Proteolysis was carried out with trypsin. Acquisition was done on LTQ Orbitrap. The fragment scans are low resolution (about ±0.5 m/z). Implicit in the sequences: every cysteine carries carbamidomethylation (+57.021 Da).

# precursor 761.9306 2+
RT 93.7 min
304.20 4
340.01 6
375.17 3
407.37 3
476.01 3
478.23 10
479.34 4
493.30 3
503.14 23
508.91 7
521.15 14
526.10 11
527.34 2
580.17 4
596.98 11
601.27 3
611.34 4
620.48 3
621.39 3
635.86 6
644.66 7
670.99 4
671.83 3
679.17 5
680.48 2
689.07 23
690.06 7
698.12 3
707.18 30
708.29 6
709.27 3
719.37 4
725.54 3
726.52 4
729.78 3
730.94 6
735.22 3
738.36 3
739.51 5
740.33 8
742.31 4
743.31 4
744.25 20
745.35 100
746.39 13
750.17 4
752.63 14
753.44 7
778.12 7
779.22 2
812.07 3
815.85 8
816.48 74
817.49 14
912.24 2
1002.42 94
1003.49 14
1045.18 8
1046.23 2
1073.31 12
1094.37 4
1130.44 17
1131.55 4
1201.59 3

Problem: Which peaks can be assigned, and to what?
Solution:
m/z 745.35: y7
m/z 1002.42: y9
m/z 816.48: y8
m/z 707.18: b7
m/z 503.14: b6-H2O
m/z 689.07: b7-H2O
m/z 1130.44: y11
m/z 521.15: b6
m/z 752.63: parent-H2O++
m/z 1003.49: y9 isotope
m/z 817.49: y8 isotope
m/z 746.39: y7 isotope
m/z 1073.31: y10
m/z 478.23: y4
m/z 1045.18: b11
m/z 778.12: b8
m/z 690.06: b7-H2O isotope
m/z 708.29: b7 isotope
m/z 679.17: a7
m/z 479.34: y4 isotope
m/z 1131.55: y11 isotope
m/z 1201.59: y12
m/z 1046.23: b11 isotope
m/z 779.22: b8 isotope

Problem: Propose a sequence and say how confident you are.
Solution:
- AYSAGAWAPAVALLR(+6) (prob. 0.99)

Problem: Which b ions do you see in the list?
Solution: b6, b7, b8 and b11.

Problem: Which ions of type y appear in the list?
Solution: y4, y7, y8, y9, y10, y11 and y12.

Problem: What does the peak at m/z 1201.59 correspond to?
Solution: At m/z 1201.59 the ion is y12, which denotes the last 12 residues (AGAWAPAVALLR), charge 1+.

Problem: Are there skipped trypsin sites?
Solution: No missed cleavages.